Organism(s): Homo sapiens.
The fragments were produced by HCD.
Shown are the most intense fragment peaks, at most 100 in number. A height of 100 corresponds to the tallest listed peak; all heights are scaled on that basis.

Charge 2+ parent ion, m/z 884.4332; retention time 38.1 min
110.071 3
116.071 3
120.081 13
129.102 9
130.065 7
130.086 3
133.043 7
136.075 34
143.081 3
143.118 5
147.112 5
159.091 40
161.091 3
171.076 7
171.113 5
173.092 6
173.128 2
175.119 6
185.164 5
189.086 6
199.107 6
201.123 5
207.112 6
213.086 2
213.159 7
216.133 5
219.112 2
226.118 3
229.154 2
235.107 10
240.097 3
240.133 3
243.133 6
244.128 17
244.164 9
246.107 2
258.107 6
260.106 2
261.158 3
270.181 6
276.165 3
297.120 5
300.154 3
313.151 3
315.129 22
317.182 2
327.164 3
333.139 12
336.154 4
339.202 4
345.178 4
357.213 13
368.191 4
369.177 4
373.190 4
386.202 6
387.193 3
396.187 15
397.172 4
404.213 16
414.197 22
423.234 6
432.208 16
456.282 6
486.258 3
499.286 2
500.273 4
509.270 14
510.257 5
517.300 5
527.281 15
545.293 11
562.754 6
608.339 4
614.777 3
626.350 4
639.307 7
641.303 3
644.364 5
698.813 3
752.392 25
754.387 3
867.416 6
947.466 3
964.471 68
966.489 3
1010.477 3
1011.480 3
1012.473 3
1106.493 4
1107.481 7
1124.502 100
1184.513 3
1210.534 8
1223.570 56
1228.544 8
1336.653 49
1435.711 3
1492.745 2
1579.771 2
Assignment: STSGVLVC(+57.02)PDLSEFTR - near certain
Elemental formula: C75H122N20O27S | Backbone bonds with an ion: 13 of 15 | Source protein: Interleukin-1 receptor type 2 (IL1R2, P27930) | Residues: 145-160 | Species: Homo sapiens | Measured neutral mass: 1766.852 Da | Residues whose order the peaks leave open: S1-T2, S12-E13
Assignments:
- 120.081: F immonium
- 133.043: C(cam) immonium
- 161.091: a2
- 171.076: b2-H2O
- 173.128: internal LS-CO
- 175.119: y1
- 185.164: internal VL-CO
- 189.086: b2
- 201.123: internal LS
- 213.086: internal PD
- 213.159: internal VL
- 226.118: internal SGV-H2O
- 244.128: internal SGV
- 246.107: internal TSG
- 258.107: b3-H2O
- 260.106: internal VC(+57.02)
- 270.181: internal GVL
- 276.165: y2
- 315.129: b4-H2O
- 333.139: b4
- 345.178: internal TSGV
- 357.213: internal SGVL
- 373.190: internal LVC(+57.02)
- 404.213: a5
- 414.197: b5-H2O
- 423.234: y3
- 432.208: b5
- 517.300: a6
- 527.281: b6-H2O
- 545.293: b6
- 562.754: y9 2+
- 626.350: b7-H2O
- 639.307: y5
- 644.364: b7
- 752.392: y6
- 867.416: y7
- 964.471: y8
- 1106.493: y9-H2O
- 1107.481: y9-NH3
- 1124.502: y9
- 1223.570: y10
- 1336.653: y11
- 1435.711: y12
- 1492.745: y13
- 1579.771: y14